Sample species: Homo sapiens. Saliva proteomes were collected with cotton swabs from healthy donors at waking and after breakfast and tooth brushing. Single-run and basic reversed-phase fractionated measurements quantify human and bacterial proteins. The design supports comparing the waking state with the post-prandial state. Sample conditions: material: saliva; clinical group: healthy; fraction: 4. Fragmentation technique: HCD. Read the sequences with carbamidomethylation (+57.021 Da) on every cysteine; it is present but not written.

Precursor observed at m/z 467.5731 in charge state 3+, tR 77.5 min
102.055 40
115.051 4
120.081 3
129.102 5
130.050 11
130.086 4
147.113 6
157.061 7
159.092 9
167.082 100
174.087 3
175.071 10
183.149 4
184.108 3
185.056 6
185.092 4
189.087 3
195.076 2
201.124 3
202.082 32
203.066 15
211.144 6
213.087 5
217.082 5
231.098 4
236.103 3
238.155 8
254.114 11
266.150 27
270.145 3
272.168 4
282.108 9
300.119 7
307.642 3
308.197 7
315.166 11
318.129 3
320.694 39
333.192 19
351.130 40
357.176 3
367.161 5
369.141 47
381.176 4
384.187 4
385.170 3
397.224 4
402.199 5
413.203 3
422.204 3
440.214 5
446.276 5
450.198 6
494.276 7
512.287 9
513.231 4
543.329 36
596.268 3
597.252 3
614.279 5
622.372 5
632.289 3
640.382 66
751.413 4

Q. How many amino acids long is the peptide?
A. It has 12 residues.

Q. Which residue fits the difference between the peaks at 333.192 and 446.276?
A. The residue mass of leucine or isoleucine (L/I) is 113.084, which matches the gap of 113.084.

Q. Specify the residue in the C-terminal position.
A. Lysine, i.e. K.

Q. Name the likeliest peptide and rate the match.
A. SNLSETEPPLWK
Confidence: 99%

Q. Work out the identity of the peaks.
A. 102.055: Imm-E, 129.102: y1-H2O+, 130.086: y1-NH3+, 147.113: y1+, 159.092: Imm-W, 174.087: a2+, 185.056: b2-NH3+, 202.082: b2+, 272.168: y4++, 300.119: internal-SET-H2O, 308.197: internal-PPL, 315.166: b3+, 318.129: internal-SET, 320.694: y5++, 333.192: y2+, 384.187: b4-H2O+, 385.170: b4-NH3+, 397.224: internal-PLW, 402.199: b4+, 446.276: y3+, 494.276: internal-PPLW, 513.231: b5-H2O+, 543.329: y4+, 614.279: b6-H2O+, 632.289: b6+, 640.382: y5+, 751.413: y6-H2O+

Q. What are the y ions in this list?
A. y1, y2, y3, y4 and y5.

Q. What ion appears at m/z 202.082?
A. m/z 202.082, ion b2+, the first 2 residues (SN), charge 1+.

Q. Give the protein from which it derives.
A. Protein LEG1 homolog (LEG1, Q6P5S2), residues 23 to 34.

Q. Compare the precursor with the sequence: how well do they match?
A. The theoretical m/z is 467.5734, which gives an error of -0.6 ppm.